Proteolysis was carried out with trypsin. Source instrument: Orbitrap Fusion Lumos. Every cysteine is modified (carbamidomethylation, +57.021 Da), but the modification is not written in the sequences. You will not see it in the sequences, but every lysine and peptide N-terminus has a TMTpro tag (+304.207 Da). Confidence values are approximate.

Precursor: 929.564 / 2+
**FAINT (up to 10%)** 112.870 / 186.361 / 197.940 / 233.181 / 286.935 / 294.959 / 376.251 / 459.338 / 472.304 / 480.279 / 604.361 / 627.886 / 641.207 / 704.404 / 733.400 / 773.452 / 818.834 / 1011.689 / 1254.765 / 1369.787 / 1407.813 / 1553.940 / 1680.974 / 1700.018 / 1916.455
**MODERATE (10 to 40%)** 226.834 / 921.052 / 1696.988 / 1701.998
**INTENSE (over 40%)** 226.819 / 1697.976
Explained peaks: y3 +KQK 1011.689, y5 +EN 1254.765, y5 2+ 627.886, y6 +D 1369.787, b1 +A 376.251, b3 +ID 604.361, b4 +E 733.400, b7 +NKQ 1407.813, b7 2+ 704.404, precursor-NH3 2+ 921.052
First choice: AIDENKQK, high, 99%
Modifications: only the fixed ones | Formula: C63[13C]21H143N15[15N]6O24 | Theoretical neutral mass: 1857.1141 Da | Intensity explained: 20% | Cleavages seen: 6 of 7 | Order not fixed by the main ion series: K6-Q7